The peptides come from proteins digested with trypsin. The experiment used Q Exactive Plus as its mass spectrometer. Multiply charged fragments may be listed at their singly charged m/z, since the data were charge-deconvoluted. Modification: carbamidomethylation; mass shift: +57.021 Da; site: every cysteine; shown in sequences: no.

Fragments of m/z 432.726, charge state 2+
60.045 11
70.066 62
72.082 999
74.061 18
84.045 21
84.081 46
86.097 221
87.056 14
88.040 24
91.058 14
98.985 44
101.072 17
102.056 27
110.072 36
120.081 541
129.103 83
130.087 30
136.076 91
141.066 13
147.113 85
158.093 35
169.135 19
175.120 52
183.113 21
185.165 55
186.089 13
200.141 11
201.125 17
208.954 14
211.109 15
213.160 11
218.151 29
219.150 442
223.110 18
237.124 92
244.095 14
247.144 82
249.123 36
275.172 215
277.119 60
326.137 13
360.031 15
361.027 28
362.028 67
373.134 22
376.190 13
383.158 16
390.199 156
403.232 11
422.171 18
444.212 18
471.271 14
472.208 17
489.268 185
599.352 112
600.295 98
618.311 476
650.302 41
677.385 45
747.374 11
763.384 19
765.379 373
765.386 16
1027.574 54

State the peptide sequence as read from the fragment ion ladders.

Precursor m/z 432.726 at 2+ works out to 863.437 Da neutral mass.

From a start of water plus a proton (19.018), the y ions read from the C-terminal end:
y1 147.113: +128.095 = K
y2 218.151: +71.038 = A
y3 275.172: +57.021 = G
y4 390.199: +115.027 = D
y5 489.268: +99.069 = V
y6 618.311: +129.043 = E
y7 765.379: +147.068 = F
From the final y ion to the full peptide (MH+): 99.07 = V

b ladder as read from the N-terminus, with a proton (1.007) as the base:
b2 247.144: +246.137 = perhaps F + V (order unknown)
b3 376.190: +129.046 = E

Calculated mass 863.439 Da; matched peptide VFEVDGAK.

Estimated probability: 0.99
Fragment matches: 147.113 is y1, 218.151 is y2, 275.172 is y3, 390.199 is y4, 489.268 is y5, 618.311 is y6, 765.379 is y7, 247.144 is b2, 376.190 is b3, 129.103 is y1-H2O, 130.087 is y1-NH3, 200.141 is y2-H2O, 201.125 is y2-NH3, 600.295 is y6-H2O, 747.374 is y7-H2O, 219.150 is a2, 244.095 is int. DGA, 249.123 is int. FE-CO, 277.119 is int. FE, 72.082 is immonium V, 84.045 is immonium E-H2O, 84.081 is immonium K-NH3, 88.040 is immonium D, 102.056 is immonium E, 120.081 is immonium F